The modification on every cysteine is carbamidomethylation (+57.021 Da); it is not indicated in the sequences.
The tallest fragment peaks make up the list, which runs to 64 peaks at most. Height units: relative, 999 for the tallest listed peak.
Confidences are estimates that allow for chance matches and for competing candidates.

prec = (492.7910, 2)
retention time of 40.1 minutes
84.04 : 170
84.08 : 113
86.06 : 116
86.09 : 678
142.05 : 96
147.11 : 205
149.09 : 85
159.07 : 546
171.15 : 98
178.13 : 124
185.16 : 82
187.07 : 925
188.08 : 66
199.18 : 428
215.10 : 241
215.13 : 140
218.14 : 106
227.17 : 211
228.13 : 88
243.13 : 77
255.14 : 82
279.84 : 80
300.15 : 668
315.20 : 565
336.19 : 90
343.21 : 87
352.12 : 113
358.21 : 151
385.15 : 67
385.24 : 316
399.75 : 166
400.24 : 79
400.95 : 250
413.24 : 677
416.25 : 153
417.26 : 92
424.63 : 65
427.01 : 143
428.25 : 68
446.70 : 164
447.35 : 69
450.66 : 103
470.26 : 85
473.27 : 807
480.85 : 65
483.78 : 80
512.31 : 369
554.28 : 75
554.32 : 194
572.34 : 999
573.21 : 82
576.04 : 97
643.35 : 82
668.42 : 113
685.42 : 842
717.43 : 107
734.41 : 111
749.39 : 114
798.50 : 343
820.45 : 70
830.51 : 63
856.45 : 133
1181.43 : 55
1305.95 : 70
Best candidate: GELLVGTPAK - 99%
Mods: none; Formula: C44H77N11O14; Mass error: +2.3 ppm; Share of listed intensity explained: 69%; Bonds covered: 7 of 9; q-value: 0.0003
Fragment assignments: imm. K-NH3 at 84.08, imm. L/I at 86.09, y1 at 147.11, a2 at 159.07, b2 at 187.07, int(LL-CO) at 199.18, int(LL) at 227.17, y5-H2O++ at 228.13, b3 at 300.15, y3 at 315.20, y7++ at 343.21, a4 at 385.24, y8++ at 399.75, b4 at 413.24, y4 at 416.25, y5 at 473.27, precursor-H2O++ at 483.78, b5 at 512.31, y6-H2O at 554.32, y6 at 572.34, y7 at 685.42, y8 at 798.50, b9-H2O at 820.45

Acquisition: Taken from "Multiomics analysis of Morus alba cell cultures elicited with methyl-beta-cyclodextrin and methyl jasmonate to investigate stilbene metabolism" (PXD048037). The material is from Morus alba. The sample: material: suspension culture cells; extract: total protein, phenol extraction, tryptic digest. Protein cleavage by trypsin. The measurements used 6550 iFunnel Q-TOF LC/MS as the mass spectrometer and CID for fragmentation.